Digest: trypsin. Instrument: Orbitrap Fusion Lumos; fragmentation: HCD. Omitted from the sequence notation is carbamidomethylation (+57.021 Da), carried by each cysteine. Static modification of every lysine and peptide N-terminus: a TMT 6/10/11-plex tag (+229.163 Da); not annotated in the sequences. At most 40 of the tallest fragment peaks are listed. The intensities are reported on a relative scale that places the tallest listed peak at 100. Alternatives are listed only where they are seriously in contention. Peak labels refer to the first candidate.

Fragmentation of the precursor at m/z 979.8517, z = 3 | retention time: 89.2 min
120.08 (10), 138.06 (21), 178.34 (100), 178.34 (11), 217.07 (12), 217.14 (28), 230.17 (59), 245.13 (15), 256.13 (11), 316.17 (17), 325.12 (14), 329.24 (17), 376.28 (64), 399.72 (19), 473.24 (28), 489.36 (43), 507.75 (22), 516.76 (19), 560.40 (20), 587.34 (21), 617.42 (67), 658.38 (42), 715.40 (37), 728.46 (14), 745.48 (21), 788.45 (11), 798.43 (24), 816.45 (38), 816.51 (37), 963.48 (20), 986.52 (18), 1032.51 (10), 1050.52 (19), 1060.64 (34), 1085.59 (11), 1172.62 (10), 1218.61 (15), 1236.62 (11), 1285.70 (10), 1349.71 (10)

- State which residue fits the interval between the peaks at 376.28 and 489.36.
  The step is 113.08; leucine or isoleucine (L/I) has residue mass 113.08 and matches it.

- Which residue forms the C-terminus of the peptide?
  Lysine (K)

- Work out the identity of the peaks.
  376.28 -> y1+ +K, 489.36 -> y2+ +L, 560.40 -> y3+ +A, 617.42 -> y4+ +G, 745.48 -> y5+ +Q, 816.51 -> y6+ +A, 1060.64 -> y8+ +PF, 329.24 -> b1+ +V, 587.34 -> b4+ +SNG, 658.38 -> b5+ +A, 715.40 -> b6+ +G, 816.45 -> b7+ +T, 963.48 -> b8+ +M[Oxidation], 1050.52 -> b9+ +S, 1236.62 -> b11+ +VS, 1349.71 -> b12+ +L, 728.46 -> y5-NH3+, 798.43 -> b7-H2O+, 986.52 -> b9-CH4SO+, 1032.51 -> b9-H2O+, 1085.59 -> b10-CH4SO+, 1172.62 -> b11-CH4SO+, 1218.61 -> b11-H2O+, 1285.70 -> b12-CH4SO+, 788.45 -> a7+, 217.14 -> int. PF-CO, 245.13 -> int. PF, 316.17 -> int. PFA, 120.08 -> immonium F, 230.17 -> tag ion

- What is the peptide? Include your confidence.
  VSNGAGTM[Oxidation]SVSLVADENPFAQGALK, high

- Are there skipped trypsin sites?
  None were missed.

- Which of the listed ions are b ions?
  b1, b4, b5, b6, b7, b8, b9, b11 and b12.

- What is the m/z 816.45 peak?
  The ion observed at m/z 816.45 is b7+. It represents the first 7 residues (VSNGAGT), charge 1+.

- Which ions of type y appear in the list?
  y1, y2, y3, y4, y5, y6 and y8.